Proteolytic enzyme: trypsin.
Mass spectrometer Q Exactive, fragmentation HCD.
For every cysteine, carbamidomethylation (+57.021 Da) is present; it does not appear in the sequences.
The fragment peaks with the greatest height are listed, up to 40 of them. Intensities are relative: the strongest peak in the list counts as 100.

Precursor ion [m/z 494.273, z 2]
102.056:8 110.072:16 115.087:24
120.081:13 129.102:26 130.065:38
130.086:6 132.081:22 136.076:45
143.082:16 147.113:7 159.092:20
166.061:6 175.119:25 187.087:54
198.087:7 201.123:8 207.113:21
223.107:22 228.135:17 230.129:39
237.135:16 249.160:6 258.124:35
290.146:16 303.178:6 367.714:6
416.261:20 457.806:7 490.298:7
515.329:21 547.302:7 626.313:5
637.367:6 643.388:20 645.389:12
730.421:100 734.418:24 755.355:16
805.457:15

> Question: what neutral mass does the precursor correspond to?
986.531 Da [(m/z − 1.00728) × 2].

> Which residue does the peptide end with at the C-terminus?
Arginine [R].

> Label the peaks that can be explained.
y1 +R (175.119); y3 +AG (303.178); y4 +L (416.261); y5 +V (515.329); y7 +GA (643.388); y8 +S (730.421); b2 +AW (258.124); a2 (230.129); internal-GAV (228.135); immonium W (159.092)

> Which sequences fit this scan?
AWSGAVLAGR 99%